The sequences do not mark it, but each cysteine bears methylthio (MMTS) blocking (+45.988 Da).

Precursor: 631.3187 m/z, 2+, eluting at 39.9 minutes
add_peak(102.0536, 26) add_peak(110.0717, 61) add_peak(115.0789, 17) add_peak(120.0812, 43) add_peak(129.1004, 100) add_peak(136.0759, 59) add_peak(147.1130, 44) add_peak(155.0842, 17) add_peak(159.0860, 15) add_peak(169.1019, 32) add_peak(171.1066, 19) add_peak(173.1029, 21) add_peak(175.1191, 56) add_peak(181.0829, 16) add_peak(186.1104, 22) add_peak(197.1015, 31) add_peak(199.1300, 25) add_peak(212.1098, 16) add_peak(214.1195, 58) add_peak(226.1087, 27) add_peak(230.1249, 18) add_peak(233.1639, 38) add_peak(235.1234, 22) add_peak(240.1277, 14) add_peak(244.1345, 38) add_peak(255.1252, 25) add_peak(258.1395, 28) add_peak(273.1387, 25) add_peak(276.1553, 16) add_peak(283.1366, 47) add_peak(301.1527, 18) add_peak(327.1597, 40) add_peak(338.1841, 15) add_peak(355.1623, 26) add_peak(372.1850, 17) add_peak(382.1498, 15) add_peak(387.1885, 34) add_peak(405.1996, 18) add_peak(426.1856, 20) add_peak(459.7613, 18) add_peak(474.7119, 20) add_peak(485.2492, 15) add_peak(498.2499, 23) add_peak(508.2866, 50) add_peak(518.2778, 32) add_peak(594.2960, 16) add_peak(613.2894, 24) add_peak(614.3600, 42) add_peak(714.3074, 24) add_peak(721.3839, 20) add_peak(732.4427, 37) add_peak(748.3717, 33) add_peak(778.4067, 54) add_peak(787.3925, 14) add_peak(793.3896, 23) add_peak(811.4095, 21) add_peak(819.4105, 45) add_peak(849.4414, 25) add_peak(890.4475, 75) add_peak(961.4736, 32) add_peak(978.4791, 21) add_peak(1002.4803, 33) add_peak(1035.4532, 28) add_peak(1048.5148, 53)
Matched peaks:
m/z 102.0536: immonium E
m/z 147.1130: y1+
m/z 214.1195: b2+
m/z 276.1553: y2+
m/z 283.1366: b3-H2O+
m/z 301.1527: b3+
m/z 355.1623: b4-NH3+
m/z 372.1850: b4+
m/z 387.1885: y3-H2O+
m/z 405.1996: y3+
m/z 518.2778: y4+
m/z 748.3717: y6+
m/z 819.4105: y7+
m/z 890.4475: y8+
m/z 961.4736: y9+
m/z 1048.5148: y10+
Match: VNSAAATELEEK (secure)
PTMs: none; Monoisotopic mass: 1260.6198 Da; Matched intensity: 29%; Backbone bonds with an ion: 9 of 11; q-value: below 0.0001; Species: Gallus gallus; Neutral mass: 1260.623 Da

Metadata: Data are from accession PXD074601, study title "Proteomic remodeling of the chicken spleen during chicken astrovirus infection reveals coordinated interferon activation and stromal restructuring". Sample origin: Gallus gallus. Sample details: strain: specific-pathogen-free White Leghorn; material: spleen; time: 4 days post-infection. The digest was prepared with trypsin. Acquired on Q Exactive.